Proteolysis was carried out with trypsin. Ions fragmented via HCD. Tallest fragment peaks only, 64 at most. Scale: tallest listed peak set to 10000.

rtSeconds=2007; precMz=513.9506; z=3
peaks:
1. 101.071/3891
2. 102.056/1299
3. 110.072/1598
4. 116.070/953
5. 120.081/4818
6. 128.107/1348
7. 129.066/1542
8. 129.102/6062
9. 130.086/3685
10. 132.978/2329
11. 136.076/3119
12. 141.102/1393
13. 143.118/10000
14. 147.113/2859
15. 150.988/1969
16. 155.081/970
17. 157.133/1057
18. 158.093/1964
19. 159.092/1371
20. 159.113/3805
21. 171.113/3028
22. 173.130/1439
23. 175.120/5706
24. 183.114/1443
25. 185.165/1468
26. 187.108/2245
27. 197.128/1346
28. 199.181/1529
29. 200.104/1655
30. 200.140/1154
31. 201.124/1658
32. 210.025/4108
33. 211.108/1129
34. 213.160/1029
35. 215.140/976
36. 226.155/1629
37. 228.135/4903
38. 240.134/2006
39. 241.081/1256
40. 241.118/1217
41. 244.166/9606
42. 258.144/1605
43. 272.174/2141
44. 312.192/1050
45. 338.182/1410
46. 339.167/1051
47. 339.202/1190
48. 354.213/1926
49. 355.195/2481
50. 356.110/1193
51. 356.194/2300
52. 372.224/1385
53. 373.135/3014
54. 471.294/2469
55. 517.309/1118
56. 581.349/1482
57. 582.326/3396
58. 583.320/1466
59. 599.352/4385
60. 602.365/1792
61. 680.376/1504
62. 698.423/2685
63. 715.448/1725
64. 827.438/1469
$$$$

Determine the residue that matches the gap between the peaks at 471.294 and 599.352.
The gap is 128.058, which matches glutamine (Q), residue mass 128.059.

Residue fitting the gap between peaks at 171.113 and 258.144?
The spacing comes out at 87.031. That corresponds to serine (S), residue mass 87.032.

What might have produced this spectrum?
AVSVQEDLVQVQPK
Confidence in the match: very strong, 99%

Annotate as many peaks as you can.
147.113 [y(1)], 244.166 [y(2)], 372.224 [y(3)], 471.294 [y(4)], 599.352 [y(5)], 698.423 [y(6)], 171.113 [b(2)], 258.144 [b(3)], 129.102 [y(1)-H2O], 130.086 [y(1)-NH3], 226.155 [y(2)-H2O], 354.213 [y(3)-H2O], 355.195 [y(3)-NH3], 582.326 [y(5)-NH3], 583.320 [y(10)-H2O 2+], 240.134 [b(3)-H2O], 339.202 [b(4)-H2O], 143.118 [a(2)], 356.194 [int QVQ], 373.135 [int QED], 101.071 [immonium Q], 102.056 [immonium E]

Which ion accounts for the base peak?
What appears at m/z 143.118 is a(2), namely the first 2 residues (AV), charge 1+, minus CO.

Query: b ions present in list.
b2 and b3.

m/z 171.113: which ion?
You are looking at b(2) at m/z 171.113, which corresponds to the first 2 residues (AV), charge 1+.